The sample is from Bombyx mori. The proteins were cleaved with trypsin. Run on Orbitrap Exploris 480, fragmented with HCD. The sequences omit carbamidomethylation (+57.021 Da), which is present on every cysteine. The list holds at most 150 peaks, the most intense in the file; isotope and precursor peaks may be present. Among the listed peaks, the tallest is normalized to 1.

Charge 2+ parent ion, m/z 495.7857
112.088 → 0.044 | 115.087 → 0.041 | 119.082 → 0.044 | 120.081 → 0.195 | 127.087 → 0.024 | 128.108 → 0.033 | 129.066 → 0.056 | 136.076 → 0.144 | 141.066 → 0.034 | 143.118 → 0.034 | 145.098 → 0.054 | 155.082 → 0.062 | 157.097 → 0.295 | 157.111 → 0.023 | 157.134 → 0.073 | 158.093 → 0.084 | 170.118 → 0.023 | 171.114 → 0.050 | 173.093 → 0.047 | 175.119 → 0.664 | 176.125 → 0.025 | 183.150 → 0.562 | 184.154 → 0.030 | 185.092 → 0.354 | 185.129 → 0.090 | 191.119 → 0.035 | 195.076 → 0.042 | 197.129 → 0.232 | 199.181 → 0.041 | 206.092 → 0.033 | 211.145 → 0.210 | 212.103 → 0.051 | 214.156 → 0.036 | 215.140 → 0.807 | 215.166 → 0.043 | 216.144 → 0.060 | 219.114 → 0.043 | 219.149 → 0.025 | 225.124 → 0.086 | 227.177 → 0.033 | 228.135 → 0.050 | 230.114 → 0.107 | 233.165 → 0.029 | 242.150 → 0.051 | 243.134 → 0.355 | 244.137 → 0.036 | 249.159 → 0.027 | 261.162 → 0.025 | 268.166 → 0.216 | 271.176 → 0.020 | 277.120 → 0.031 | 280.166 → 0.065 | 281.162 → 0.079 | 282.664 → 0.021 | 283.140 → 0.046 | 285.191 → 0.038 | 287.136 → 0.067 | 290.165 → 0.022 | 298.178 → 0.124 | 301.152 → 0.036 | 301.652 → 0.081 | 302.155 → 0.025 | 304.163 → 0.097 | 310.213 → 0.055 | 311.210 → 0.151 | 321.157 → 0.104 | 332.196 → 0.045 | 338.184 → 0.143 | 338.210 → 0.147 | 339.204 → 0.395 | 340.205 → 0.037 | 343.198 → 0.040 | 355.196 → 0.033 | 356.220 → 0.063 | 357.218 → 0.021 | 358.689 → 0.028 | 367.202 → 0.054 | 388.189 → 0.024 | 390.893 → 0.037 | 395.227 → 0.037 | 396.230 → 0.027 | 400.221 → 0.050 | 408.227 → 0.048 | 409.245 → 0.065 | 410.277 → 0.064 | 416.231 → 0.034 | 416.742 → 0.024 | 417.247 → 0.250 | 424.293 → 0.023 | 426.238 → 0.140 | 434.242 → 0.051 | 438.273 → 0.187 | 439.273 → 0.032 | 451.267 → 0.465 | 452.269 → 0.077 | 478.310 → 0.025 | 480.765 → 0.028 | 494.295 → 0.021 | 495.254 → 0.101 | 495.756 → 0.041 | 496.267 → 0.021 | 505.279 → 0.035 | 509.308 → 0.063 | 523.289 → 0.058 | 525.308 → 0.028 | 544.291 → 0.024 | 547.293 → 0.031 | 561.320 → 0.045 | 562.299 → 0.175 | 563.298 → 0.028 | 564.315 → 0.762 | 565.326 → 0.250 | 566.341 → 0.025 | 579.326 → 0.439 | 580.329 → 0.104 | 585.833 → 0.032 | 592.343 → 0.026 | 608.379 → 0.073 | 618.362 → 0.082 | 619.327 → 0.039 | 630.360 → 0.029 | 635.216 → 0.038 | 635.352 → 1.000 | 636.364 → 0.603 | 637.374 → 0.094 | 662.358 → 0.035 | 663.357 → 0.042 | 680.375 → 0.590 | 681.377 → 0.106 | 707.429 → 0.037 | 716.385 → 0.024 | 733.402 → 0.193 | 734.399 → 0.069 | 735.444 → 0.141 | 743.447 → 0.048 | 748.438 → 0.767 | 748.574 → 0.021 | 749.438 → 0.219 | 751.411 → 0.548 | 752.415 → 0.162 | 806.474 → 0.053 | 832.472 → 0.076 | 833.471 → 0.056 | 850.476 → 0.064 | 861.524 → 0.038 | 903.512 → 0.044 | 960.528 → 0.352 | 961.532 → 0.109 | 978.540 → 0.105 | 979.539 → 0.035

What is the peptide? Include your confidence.
ELLAFLER (confident)

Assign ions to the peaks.
y1+: 175.119
y2+: 304.163
y3+: 417.247
y4+: 564.315
y4++: 282.664
y5+: 635.352
y6+: 748.438
y7+: 861.524
b2+: 243.134
b3+: 356.220
y1-H2O+: 157.111
y1-NH3+: 158.093
y2-NH3+: 287.136
y3-NH3+: 400.221
y4-NH3+: 547.293
b2-H2O+: 225.124
b3-H2O+: 338.210
b4-H2O+: 409.245
a2+: 215.140
internal LAF: 332.196
Imm-R-NH3: 112.088
Imm-F: 120.081
y1+ iso1: 176.125
a2+ iso1: 216.144
b2+ iso1: 244.137
y6+ iso1: 749.438
Likely interfering peptide: SPIPLGAVATQLYR (3+, m/z 495.95): b2+ 185.092, b3+ 298.178, y2+ 338.184, b4+ 395.227, y3+ 451.267, y4+ 579.326, y5+ 680.375, b8+ 735.444, y6+ 751.411, y7+ 850.476, y9+ 978.540